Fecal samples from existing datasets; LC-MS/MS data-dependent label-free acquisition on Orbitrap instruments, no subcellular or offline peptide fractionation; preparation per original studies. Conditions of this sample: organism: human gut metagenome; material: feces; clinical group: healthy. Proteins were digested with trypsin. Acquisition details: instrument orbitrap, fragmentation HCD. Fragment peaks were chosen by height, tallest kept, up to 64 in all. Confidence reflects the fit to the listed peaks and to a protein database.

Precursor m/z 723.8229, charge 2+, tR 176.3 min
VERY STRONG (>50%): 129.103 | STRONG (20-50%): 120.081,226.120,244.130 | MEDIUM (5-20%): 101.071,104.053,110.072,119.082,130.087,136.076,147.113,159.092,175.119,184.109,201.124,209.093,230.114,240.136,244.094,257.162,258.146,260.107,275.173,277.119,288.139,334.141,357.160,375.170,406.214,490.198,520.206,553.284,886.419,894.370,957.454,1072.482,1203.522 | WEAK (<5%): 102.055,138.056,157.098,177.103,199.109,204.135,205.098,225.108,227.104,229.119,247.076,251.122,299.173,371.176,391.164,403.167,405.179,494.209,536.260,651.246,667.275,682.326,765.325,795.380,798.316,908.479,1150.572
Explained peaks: y1 +K (147.113) | y2 +Q (275.173) | y3 +M (406.214) | y4 +F (553.284) | y5 +E (682.326) | y7 +GF (886.419) | y8 +A (957.454) | y9 +D (1072.482) | y10 +M (1203.522) | b2 +DK (244.130) | b3 +M (375.170) | b4 +D (490.198) | b7 +AGF (765.325) | b8 +E (894.370) | y1-H2O (129.103) | y1-NH3 (130.087) | y2-H2O (257.162) | y2-NH3 (258.146) | y4-NH3 (536.260) | b2-H2O (226.120) | b2-NH3 (227.104) | b3-H2O (357.160) | internal-GF-CO (177.103) | internal-GF (205.098) | internal-DAG (244.094) | internal-MD (247.076) | internal-MQ (260.107) | internal-FE (277.119) | internal-GFE (334.141) | internal-DAGF (391.164) | internal-AGFE (405.179) | immonium Q (101.071) | immonium E (102.055) | immonium M (104.053) | immonium F (120.081)
Sequences that fit:
1. DKMDAGFEFMQK | 99%
Monoisotopic mass: 1445.6319 Da
Precursor error: -0.5 ppm
Backbone bonds with an ion: 9 of 11
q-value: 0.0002
Stretches of unproven order: D1-K2, G6-F7